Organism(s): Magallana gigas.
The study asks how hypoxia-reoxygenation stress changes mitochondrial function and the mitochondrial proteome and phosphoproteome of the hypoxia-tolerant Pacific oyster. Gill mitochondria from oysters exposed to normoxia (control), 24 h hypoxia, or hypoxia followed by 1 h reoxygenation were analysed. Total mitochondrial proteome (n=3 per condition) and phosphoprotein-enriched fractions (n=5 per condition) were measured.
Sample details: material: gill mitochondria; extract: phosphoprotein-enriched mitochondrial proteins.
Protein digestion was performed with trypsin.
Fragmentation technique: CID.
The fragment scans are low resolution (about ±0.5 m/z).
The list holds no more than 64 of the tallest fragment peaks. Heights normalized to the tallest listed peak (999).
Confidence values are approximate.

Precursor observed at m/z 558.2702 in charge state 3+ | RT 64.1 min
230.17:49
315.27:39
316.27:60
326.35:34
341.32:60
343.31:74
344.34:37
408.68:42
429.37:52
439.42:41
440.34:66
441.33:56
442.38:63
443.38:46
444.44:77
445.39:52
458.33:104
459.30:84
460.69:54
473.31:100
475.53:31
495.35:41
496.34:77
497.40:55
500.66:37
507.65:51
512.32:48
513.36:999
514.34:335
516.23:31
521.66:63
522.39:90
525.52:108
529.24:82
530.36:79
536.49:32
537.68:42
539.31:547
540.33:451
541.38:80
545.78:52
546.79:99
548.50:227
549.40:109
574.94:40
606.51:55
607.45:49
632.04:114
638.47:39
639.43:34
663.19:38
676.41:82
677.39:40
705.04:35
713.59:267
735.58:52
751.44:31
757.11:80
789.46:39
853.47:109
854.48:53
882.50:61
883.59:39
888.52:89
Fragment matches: 606.51 -> y_5 | 735.58 -> y_6 | 574.94 -> y_10++ | 632.04 -> y_11++ | 713.59 -> y_12++ | 757.11 -> y_13++
Best match: C(+57.02)SYNVENAEFAIKK (90%)
Monoisotopic mass: 1671.7927 Da | Error: -2.3 ppm | Share of listed intensity explained: 10% | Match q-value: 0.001 | Neutral mass: 1671.789 Da